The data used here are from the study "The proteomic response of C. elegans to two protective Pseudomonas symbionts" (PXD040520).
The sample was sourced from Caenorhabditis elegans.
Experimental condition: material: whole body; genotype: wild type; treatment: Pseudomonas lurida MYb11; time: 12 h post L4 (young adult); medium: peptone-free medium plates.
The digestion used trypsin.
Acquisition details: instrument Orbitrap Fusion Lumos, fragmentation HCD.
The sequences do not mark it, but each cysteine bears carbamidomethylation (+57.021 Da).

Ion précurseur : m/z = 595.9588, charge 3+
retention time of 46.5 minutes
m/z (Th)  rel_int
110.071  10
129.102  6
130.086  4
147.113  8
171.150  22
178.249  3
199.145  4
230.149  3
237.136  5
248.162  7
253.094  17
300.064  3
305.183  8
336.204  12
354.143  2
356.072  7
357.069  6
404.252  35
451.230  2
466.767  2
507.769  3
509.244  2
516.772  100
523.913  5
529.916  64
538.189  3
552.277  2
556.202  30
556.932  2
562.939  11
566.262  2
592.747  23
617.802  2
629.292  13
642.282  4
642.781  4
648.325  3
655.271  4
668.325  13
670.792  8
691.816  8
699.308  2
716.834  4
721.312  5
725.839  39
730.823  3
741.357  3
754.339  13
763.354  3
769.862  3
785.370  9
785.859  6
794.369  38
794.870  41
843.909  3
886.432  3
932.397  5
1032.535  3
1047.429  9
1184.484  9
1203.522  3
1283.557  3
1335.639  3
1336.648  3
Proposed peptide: VVHDTSDLRDEDVGTK
Confidence: 0.99
Modified residues: none | Elemental formula: C73H120N22O30 | Theoretical neutral mass: 1784.8541 Da | Taxon: Caenorhabditis elegans
Fragment annotation: y1 147.113 | y2 248.162 | y3 305.183 | y4 404.252 | y6 648.325 | y7 763.354 | y9 1032.535 | y9^2 516.772 | y11^2 617.802 | y12 1335.639 | y12^2 668.325 | y13^2 725.839 | y14^2 794.369 | y14^3 529.916 | y15^2 843.909 | y15^3 562.939 | b2 199.145 | b3 336.204 | b4 451.230 | b5 552.277 | b7 754.339 | b12^2 691.816 | b14^2 769.862 | y1-18 129.102 | y1-17 130.086 | y2-18 230.149 | y9-18^2 507.769 | y13-18^2 716.834 | y14-18^2 785.370 | y14-17^2 785.859 | a2 171.150 | int VH 237.136 | int HD 253.094 | int HDT 354.143 | immonium H 110.071 | y14^2 M+1 794.870 | y12 M+1 1336.648